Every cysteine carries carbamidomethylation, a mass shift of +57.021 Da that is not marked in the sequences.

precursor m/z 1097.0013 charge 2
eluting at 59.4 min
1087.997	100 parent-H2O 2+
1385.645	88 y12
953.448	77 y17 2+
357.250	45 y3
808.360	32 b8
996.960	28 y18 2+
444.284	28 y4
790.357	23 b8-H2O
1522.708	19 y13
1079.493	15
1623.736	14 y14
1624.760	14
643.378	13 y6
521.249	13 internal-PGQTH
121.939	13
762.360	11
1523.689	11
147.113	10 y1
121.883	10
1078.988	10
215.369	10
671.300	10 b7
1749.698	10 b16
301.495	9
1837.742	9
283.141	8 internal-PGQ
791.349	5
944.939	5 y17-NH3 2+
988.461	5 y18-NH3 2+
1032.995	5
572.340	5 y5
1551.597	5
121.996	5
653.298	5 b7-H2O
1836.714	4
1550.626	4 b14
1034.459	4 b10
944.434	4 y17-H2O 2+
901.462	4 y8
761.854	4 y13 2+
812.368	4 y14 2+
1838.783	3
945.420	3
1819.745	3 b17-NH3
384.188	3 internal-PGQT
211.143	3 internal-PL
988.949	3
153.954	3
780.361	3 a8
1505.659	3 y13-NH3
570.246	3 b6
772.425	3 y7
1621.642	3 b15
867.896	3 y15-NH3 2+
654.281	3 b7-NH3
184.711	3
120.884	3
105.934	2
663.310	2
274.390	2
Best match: EASPGQTHPEEEEEAQSPLK, 0.99
Formula: C91H141N25O38; Cleavages seen: 13 of 19; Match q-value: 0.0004; Protein match: non-specific serine/threonine protein kinase (SRPK1, A0A8V1A1P3); Protein's organism: Gallus gallus

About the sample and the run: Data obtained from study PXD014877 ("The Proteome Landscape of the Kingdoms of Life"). Sample conditions: organism: Gallus gallus; fraction: high-pH fraction 7. The peptides come from proteins digested with trypsin. Acquired on Q Exactive with HCD.